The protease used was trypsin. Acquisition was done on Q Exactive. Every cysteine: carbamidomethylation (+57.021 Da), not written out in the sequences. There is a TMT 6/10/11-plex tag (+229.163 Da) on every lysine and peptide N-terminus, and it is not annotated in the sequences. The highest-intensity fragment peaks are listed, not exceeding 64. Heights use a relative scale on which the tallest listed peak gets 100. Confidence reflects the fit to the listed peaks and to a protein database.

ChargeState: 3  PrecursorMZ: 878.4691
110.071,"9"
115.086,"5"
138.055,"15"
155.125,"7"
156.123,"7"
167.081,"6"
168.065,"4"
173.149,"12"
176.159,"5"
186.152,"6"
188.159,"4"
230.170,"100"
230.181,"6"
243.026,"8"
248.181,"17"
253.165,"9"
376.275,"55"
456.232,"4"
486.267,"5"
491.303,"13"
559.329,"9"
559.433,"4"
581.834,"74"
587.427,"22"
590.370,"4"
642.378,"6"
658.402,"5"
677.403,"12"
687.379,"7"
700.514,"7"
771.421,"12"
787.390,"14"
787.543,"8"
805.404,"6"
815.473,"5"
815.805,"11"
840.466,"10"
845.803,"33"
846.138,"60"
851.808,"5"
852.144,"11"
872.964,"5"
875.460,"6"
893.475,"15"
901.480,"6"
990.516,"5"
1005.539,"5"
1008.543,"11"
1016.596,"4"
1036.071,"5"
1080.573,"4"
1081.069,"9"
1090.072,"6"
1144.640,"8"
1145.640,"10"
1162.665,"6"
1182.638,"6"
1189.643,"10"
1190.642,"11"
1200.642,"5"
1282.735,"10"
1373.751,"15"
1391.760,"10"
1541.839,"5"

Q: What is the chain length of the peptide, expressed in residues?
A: Residues: 16.

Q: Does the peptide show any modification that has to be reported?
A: Yes, report phosphorylation on S5.

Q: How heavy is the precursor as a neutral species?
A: The value is 2632.385 Da, the product of (m/z − 1.00728) and 3.

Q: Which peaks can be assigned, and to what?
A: 376.275 [y1] | 491.303 [y2] | 590.370 [y3] | 677.403 [y4] | 893.475 [y6] | 1162.665 [y8] | 581.834 [y8^2] | 587.427 [b1] | 700.514 [b2] | 787.543 [b3] | 875.460 [y6-H2O] | 1145.640 [y8-NH3] | 1016.596 [b5-H3PO4] | 1373.751 [b8-H3PO4] | 687.379 [b8-H3PO4^2] | 1080.573 [b15-H3PO4^2] | 559.433 [a1] | 845.803 [p-H3PO4^3] | 486.267 [LRSE internal] | 230.170 [intact tag] | 846.138 [p-H3PO4^3 isotope] | 1081.069 [b15-H3PO4^2 isotope]

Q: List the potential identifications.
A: KLSCS(ph)LEDLRSESVDK
Assignment confidence: 0.95

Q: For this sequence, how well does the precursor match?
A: A theoretical m/z of 878.4657 puts the error at +3.9 ppm.